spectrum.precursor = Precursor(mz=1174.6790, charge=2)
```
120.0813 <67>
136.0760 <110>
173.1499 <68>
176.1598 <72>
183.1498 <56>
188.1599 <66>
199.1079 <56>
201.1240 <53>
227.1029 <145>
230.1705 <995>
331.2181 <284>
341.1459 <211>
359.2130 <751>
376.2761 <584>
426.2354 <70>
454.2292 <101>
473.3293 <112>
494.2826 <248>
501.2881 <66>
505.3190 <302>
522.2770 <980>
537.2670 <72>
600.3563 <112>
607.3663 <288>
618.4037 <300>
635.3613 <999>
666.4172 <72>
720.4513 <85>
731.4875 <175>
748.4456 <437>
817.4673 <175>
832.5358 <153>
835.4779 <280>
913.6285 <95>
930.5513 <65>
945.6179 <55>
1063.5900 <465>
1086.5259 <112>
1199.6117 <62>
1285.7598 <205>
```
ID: (tmt)-EYLISLDPENLTLLEK(tmt)
Probability: 99%
Calculated mass: 2347.3292 Da
Error: +6.1 ppm
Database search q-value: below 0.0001
Protein's organism: Mus musculus
Measured neutral mass: 2347.343 Da
Residues the ladder does not order: L6-D7, P8-N10
What each peak is: 635.3613 = b3, 230.1705 = intact tag, 522.2770 = b2, 359.2130 = b1, 376.2761 = y1, 1063.5900 = b7, 748.4456 = b4, 505.3190 = y2, 618.4037 = y3, 607.3663 = a3, 331.2181 = a1, 835.4779 = b5, 494.2826 = a2, 341.1459 = PEN internal, 1285.7598 = y9, 731.4875 = y4, 817.4673 = b5-H2O, 832.5358 = y5, 227.1029 = PE internal, 136.0760 = immonium Y, 454.2292 = PENL internal, 720.4513 = a4, 930.5513 = b6-H2O, 199.1079 = PE-CO internal, 945.6179 = y6, 201.1240 = IS internal

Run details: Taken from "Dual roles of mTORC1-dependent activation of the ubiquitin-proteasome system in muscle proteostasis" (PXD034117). Organism: Mus musculus. Sample conditions: material: skeletal muscle. The proteins underwent trypsin digestion. Instrument of acquisition: Q Exactive HF.